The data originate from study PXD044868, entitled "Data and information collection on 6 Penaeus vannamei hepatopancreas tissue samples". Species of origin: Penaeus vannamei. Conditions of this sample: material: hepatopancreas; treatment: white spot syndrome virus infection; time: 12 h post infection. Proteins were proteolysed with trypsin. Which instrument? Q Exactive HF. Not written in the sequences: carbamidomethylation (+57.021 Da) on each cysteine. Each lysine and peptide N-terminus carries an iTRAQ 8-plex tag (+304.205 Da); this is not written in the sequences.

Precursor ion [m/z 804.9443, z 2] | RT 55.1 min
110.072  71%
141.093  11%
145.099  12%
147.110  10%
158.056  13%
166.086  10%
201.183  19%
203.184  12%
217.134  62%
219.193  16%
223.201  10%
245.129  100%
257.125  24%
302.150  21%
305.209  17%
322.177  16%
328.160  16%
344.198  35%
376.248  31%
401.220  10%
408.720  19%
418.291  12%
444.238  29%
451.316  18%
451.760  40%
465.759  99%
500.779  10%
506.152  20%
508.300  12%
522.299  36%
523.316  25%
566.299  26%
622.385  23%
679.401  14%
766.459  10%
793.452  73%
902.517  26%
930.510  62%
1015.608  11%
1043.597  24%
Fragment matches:
245.129	internal PF
465.759	b6^2
793.452	b5
110.072	imm(H)
217.134	internal PF-CO
930.510	b6
522.299	b7^2
344.198	internal PFV
376.248	b1
566.299	y5
902.517	a6
523.316	b2
1043.597	b7
622.385	b3
408.720	y7^2
322.177	y3
679.401	b4
166.086	y1
401.220	internal PFVG
Interpretation: AFVGNHLPFVGF
Assignment confidence: secure
Competing matches: none close
Chemical formula: C72[13C]7H113N18[15N]O17; Calculated mass: 1607.8767 Da; Precursor mass error: -1.6 ppm; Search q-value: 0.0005; Termini: one end was not made by the enzyme; Residues whose order the peaks leave open: P8-F9, V10-G11